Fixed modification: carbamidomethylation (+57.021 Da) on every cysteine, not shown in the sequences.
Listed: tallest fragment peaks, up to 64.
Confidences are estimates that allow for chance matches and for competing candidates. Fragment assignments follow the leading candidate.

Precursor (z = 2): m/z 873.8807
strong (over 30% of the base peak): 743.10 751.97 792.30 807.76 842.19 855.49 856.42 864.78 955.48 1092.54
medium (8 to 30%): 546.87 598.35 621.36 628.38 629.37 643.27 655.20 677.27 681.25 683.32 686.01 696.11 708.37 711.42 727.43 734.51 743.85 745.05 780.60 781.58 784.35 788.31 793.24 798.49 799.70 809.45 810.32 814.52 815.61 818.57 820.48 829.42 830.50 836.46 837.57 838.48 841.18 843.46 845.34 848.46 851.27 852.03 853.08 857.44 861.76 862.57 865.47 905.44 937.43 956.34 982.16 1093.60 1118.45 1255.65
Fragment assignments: 864.78 = p-H2O^2+ | 751.97 = y13^2+ | 792.30 = y7 | 955.48 = b8 | 1092.54 = b9 | 807.76 = b13^2+ | 809.45 = y14^2+ | 905.44 = y8 | 655.20 = y6 | 937.43 = b8-H2O | 1093.60 = b9 isotope | 956.34 = b8 isotope | 1118.45 = y10 | 793.24 = y7 isotope | 1255.65 = b10
Candidate: EDIRDNVIHYDDEGG
Reliability: very strong
Modifications: none | Elemental formula: C72H107N21O30 | Calculated mass: 1745.7493 Da | Mass error: -1.4 ppm | Intensity explained: 38% | Bond coverage: 8 of 14 | Order not fixed by the main ion series: I3-D5, N6-V7, D11-E13

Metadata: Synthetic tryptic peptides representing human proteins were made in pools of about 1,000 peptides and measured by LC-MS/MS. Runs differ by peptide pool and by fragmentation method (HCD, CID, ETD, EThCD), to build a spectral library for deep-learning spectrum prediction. Recorded for this sample: run type: standard; material: synthetic tryptic peptide pool. Measured on Orbitrap Fusion ETD (CID). Expect fragment mass errors of up to 0.5 m/z. Sample: chemically synthesised peptides.